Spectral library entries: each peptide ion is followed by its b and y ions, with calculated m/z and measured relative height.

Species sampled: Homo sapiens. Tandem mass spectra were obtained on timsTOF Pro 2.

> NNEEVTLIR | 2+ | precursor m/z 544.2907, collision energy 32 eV
229.093 261 b2
288.203 636 y2
358.136 318 b3
401.287 329 y3
487.178 210 b4
502.335 937 y4
601.403 999 y5
730.446 636 y6
859.488 517 y7
973.531 136 y8

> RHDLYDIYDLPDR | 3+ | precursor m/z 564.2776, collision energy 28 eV
387.199 256 y3
400.688 999 b6 2+
409.194 80 b3
500.283 176 y4
522.278 471 b4
596.275 376 b9 2+
615.310 527 y5
685.342 176 b5
778.373 655 y6
800.369 400 b6
891.457 280 y7
913.453 96 b7

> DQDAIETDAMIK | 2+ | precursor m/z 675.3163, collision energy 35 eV
244.093 396 b2
260.197 351 y2
359.120 559 b3
391.237 356 y3
430.157 999 b4
462.274 114 y4
543.241 445 b5
577.301 173 y5
672.284 213 b6
678.349 262 y6
773.331 119 b7
807.392 534 y7
888.358 148 b8
920.476 791 y8
959.395 54 b9
991.513 218 y9
1106.540 311 y10

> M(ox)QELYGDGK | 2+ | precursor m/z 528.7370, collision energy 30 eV
319.161 886 y3
376.183 999 y4
405.144 774 b3
518.228 338 b4
539.246 790 y5
652.330 516 y6
781.373 177 y7
909.431 322 y8

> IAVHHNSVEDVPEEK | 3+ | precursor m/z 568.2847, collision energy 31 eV
276.155 95 y2
336.682 394 b6 2+
380.198 510 b7 2+
405.198 160 y3
421.256 190 b4
423.198 168 y7 2+
494.254 204 b9 2+
502.251 999 y4
551.767 343 b10 2+
558.315 328 b5
601.302 372 b11 2+
601.319 270 y5
641.799 80 y11 2+
672.358 160 b6
710.329 394 y12 2+
716.346 423 y6
759.390 168 b7
759.863 233 y13 2+
795.381 474 y14 2+
845.389 357 y7
858.458 211 b8
944.457 87 y8
987.501 197 b9
1031.489 87 y9
1102.528 211 b10
1145.532 270 y10
1201.596 255 b11

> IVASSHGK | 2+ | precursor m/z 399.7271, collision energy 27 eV
341.193 364 y3
428.225 170 y4
515.257 596 y5
586.294 999 y6
685.363 705 y7

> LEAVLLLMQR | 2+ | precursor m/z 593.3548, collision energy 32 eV
243.134 396 b2
303.178 228 y2
314.171 586 b3
413.239 739 b4
434.218 60 y3
526.324 152 b5
547.302 999 y4
639.408 261 b6
660.386 570 y5
773.470 527 y6
872.539 250 y7
943.576 152 y8
1072.618 60 y9

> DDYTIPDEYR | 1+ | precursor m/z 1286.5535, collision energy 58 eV
338.182 836 y2
394.124 489 b3
467.225 999 y3
679.305 469 y5
893.436 571 y7
1056.500 204 y8
1171.527 224 y9

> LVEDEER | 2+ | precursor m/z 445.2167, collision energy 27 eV
213.160 33 b2
304.162 146 y2
342.202 39 b3
433.204 238 y3
548.231 149 y4
677.274 999 y5
776.342 187 y6

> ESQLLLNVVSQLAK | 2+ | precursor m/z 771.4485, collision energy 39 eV
218.150 476 y2
331.234 219 y3
345.140 359 b3
458.225 453 b4
459.293 242 y4
546.325 726 y5
571.309 429 b5
645.393 999 y6
684.393 195 b6
744.461 492 y7
798.436 86 b7
858.504 187 y8
897.504 164 b8
971.588 421 y9
1084.672 86 y10
1197.757 187 y11

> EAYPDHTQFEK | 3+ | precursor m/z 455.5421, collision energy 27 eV
276.155 458 y2
395.198 586 y6 2+
423.224 550 y3
452.712 880 y7 2+
461.203 92 b4
501.238 999 y8 2+
551.282 266 y4
582.770 440 y9 2+
652.330 321 y5
789.389 385 y6
904.416 211 y7
1001.469 238 y8

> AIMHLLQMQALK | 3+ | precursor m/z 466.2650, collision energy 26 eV
331.234 959 y3
453.228 579 b4
541.313 939 y9 2+
566.312 420 b5
590.333 699 y5
606.833 999 y10 2+
679.396 260 b6
718.392 699 y6
807.455 440 b7
831.476 919 y7
938.495 480 b8
944.560 460 y8

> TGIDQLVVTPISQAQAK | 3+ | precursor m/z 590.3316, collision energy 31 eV
346.208 134 y3
417.246 146 y4
421.740 646 y8 2+
515.246 999 b5
545.304 317 y5
628.330 158 b6
632.336 414 y6
727.398 536 b7
745.420 134 y7
842.473 585 y8
927.515 292 b9
943.521 146 y9
1042.589 487 y10